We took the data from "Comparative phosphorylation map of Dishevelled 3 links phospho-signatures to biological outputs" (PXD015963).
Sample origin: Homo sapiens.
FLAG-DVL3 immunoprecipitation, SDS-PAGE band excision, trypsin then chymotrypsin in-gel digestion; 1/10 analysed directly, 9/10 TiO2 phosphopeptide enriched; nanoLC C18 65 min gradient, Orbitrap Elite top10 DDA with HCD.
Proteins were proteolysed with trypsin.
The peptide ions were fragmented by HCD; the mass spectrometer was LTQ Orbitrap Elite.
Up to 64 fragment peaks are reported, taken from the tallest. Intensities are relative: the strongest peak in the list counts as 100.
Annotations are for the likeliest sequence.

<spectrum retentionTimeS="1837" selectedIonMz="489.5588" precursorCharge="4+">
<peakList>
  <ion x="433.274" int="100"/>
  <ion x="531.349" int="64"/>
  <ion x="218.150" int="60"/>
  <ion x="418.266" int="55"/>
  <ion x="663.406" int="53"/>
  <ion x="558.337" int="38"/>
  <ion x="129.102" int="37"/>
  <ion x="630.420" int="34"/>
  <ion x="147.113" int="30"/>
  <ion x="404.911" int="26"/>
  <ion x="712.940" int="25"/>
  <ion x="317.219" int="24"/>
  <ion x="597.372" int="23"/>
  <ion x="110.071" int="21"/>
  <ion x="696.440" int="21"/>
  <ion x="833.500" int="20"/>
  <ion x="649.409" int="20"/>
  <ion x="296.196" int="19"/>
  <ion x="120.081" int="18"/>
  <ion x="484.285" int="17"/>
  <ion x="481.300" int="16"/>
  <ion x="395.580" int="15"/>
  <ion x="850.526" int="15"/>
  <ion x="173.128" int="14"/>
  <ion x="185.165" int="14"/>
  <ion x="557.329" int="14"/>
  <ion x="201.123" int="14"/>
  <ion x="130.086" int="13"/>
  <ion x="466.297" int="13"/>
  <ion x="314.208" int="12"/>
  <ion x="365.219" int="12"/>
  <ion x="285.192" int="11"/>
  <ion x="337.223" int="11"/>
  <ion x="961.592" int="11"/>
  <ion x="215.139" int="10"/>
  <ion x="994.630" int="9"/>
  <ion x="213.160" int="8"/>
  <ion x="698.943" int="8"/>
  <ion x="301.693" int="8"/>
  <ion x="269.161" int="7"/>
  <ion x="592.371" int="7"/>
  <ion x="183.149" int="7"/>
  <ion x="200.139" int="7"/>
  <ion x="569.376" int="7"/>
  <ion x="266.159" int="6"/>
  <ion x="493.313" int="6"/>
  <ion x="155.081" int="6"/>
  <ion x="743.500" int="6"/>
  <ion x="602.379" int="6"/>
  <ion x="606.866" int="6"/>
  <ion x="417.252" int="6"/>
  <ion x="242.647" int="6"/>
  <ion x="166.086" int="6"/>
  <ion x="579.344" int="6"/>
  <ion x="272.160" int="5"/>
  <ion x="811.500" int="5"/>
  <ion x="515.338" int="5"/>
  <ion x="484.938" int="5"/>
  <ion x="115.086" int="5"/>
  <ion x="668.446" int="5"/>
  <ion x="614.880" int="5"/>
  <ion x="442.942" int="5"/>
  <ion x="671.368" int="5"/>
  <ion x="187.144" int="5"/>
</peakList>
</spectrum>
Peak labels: 147.113 [y1 +K], 218.150 [y2 +A], 317.219 [y3 +V], 418.266 [y4 +T], 531.349 [y5 +L], 630.420 [y6 +V], 743.500 [y7 +I], 994.630 [y10 +PGP], 213.160 [b2 +VL], 484.285 [b4 +RD], 242.647 [b4²⁺], 597.372 [b5 +I], 696.440 [b6 +V], 833.500 [b7 +H], 417.252 [b7²⁺], 961.592 [b8 +K], 481.300 [b8²⁺], 558.337 [b10²⁺ +PG], 606.866 [b11²⁺ +P], 404.911 [b11³⁺], 663.406 [b12²⁺ +I], 712.940 [b13²⁺ +V], 129.102 [y1-H2O], 130.086 [y1-NH3], 200.139 [y2-H2O], 201.123 [y2-NH3], 811.500 [b15-NH3²⁺], 185.165 [a2], 569.376 [a5], 668.446 [a6], 155.081 [internal PG], 187.144 [internal LT-CO], 215.139 [internal LT], 266.159 [internal HK], 272.160 [internal TVA], 296.196 [internal VLT-H2O], 314.208 [internal VLT], 365.219 [internal PGPI], 110.071 [imm H]
Possible peptides:
1) VLRDIVHKPGPIVLTVAK (very strong)
Calculated monoisotopic mass: 1954.2092 Da | Error: -1.6 ppm | Cleavages seen: 14 of 17 | From protein: Segment polarity protein dishevelled homolog DVL-2 (DVL2, O14641) | Organism: Homo sapiens | Neutral mass: 1954.206 Da | Residues whose order the peaks leave open: V1-L2, R3-D4, P9-G10